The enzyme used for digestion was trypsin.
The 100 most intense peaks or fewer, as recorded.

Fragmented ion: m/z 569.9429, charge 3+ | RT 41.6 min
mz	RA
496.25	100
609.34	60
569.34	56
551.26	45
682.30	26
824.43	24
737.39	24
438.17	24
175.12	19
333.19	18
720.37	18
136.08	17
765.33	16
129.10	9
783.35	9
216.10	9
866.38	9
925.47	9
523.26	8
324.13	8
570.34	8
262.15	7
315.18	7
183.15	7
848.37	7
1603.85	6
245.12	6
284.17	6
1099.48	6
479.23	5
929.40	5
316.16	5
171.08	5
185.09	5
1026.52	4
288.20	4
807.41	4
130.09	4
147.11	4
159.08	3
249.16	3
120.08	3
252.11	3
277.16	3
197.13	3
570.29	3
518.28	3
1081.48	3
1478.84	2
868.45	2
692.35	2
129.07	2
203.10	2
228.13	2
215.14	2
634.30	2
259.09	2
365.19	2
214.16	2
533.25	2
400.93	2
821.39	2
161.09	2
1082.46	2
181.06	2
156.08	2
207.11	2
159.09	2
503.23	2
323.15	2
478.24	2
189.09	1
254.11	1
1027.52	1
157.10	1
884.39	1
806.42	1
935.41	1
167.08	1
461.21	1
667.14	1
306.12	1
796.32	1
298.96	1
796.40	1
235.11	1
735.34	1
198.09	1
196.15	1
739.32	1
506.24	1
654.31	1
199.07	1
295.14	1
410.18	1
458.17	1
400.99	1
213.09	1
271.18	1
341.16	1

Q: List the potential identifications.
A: DAHNLMTTSQIYASR
P(correct): 99%
Next best: none

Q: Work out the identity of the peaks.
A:
136.08 Y immonium
159.08 a2
161.09 internal TS-CO
171.08 internal TS-H2O
175.12 y1
185.09 internal TT-H2O
189.09 internal TS
198.09 internal SQ-H2O
203.10 internal TT
207.11 internal YA-CO
216.10 internal SQ
228.13 internal NL
235.11 internal YA
245.12 y2-NH3
249.16 internal IY-CO
252.11 internal HN
262.15 y2
277.16 internal IY
306.12 b3-H2O
315.18 y3-H2O
316.16 y3-NH3
323.15 internal AHN
324.13 b3
333.19 y3
365.19 internal HNL
410.18 a4
438.17 b4
478.24 y4-H2O
479.23 y4-NH3
496.25 y4
523.26 a5
533.25 b5-H2O
551.26 b5
609.34 y5
682.30 b6
720.37 y6-NH3
737.39 y6
765.33 b7-H2O
783.35 b7
806.42 y7-H2O
807.41 y7-NH3
824.43 y7
866.38 b8-H2O
884.39 b8
925.47 y8
1026.52 y9
1027.52 y9 isotope
1081.48 b10-H2O
1082.46 b10-NH3
1099.48 b10

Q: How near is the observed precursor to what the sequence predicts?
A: The deviation from the calculated m/z of 569.9421 is +1.3 ppm.

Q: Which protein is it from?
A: Proteasome assembly chaperone 2 (G4V7G3), residues 71 to 85.

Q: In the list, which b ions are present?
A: b3, b4, b5, b6, b7, b8 and b10.

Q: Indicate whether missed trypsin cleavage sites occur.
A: None were missed.